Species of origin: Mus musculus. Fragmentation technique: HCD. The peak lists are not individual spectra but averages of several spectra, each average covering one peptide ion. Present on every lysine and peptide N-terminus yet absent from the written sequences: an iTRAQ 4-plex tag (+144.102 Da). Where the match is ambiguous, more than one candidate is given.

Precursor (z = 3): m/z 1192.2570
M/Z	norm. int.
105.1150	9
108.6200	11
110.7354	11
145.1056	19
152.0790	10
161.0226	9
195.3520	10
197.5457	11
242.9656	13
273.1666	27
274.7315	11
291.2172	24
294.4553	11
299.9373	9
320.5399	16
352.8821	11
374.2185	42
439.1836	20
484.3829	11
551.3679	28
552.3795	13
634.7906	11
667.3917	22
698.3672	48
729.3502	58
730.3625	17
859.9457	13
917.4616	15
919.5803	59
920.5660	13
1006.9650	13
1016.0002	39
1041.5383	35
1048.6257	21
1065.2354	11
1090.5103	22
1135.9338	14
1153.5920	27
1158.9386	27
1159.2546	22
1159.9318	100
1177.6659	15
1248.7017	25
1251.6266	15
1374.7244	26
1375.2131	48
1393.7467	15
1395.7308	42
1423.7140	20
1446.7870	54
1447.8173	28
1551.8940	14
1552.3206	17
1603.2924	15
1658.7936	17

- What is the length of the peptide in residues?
  It has 28 residues.

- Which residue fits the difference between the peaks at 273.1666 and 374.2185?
  With a residue mass of 101.0477, threonine (T) matches the gap of 101.0519.

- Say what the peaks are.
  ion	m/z
y1 +K	291.2172
y3 +FL	551.3679
y7	919.5803
y8 +E	1048.6257
y9 +E	1177.6659
y10 +A	1248.7017
y12 +PT	1446.7870
y18++	1090.5103
y22++	1375.2131
y23++ +P	1423.7140
b1 +Q	273.1666
b2 +T	374.2185
b5 +PEE	729.3502
b10	1395.7308
b10++	698.3672
b13++ +PPE	859.9457
b14++ +D	917.4616
y18-H3PO4++	1041.5383
y23-H3PO4++	1374.7244
y26-H3PO4++	1552.3206
b16-H3PO4++	1016.0002
int. PPED	439.1836
int. PPKEA	667.3917
y3 13C	552.3795
b5 13C	730.3625

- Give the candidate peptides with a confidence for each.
  QTPEEPPKEAPPEDQS[Phospho]PTAEEPTGIFLK
Conf.: firm

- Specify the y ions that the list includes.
  y1, y3, y7, y8, y9, y10, y12, y18, y22 and y23.

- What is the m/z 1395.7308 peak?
  m/z 1395.7308: b10, the first 10 residues (QTPEEPPKEA), charge 1+.

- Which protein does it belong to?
  Myosin-binding protein C, fast-type (Mybpc2, Q5XKE0), residues 25 to 52.